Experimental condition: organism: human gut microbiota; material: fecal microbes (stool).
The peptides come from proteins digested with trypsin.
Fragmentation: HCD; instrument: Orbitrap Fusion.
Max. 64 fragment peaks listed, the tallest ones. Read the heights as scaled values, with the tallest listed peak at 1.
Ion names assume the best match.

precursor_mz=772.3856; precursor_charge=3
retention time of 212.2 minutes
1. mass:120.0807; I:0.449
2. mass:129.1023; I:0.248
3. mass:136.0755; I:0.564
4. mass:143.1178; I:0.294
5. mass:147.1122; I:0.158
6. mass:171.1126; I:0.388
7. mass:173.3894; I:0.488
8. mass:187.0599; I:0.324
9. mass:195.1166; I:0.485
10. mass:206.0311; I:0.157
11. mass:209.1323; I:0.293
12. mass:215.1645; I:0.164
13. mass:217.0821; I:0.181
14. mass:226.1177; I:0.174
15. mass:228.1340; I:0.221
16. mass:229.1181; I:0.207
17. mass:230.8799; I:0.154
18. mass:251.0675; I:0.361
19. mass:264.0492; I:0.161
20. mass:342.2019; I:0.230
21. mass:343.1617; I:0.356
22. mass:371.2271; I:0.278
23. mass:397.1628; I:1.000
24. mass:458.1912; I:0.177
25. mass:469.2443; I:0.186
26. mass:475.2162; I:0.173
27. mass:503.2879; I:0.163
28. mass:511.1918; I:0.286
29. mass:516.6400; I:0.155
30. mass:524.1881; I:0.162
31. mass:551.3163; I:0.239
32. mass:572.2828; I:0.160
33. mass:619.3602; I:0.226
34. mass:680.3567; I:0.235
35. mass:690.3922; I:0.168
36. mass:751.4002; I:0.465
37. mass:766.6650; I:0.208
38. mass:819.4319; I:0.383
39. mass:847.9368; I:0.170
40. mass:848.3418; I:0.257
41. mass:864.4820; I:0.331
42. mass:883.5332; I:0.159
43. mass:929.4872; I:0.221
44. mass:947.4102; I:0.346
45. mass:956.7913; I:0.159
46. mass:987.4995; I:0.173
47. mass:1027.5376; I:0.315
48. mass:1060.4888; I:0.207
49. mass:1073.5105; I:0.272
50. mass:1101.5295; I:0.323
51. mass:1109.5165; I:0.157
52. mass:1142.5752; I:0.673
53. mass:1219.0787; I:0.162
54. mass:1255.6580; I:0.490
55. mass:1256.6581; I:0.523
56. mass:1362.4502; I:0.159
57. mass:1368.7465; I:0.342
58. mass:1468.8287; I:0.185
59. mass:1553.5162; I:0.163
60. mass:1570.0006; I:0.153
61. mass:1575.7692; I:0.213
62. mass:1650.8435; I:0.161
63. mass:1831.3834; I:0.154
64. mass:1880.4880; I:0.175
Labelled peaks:
y1 147.1122
y4 551.3163
y5 680.3567
y6 751.4002
y7 864.4820
y8 1027.5376
y9 1142.5752
y10 1255.6580
y15^2+ 929.4872
y19^2+ 1101.5295
b2 171.1126
b3 228.1340
b4 343.1617
b5 458.1912
b8 848.3418
b10 1060.4888
y1-18 129.1023
a2 143.1178
immonium F 120.0807
immonium Y 136.0755
y10 isotope 1256.6581
Rank 1: LGGDDFDQIVIDYLAEEFKK
Confidence in the match: highly likely
Mods: none; Formula: C106H159N23O35; Monoisotopic mass: 2314.1369 Da; Error: -0.8 ppm; Cleavages seen: 14 of 19; Measured neutral mass: 2314.135 Da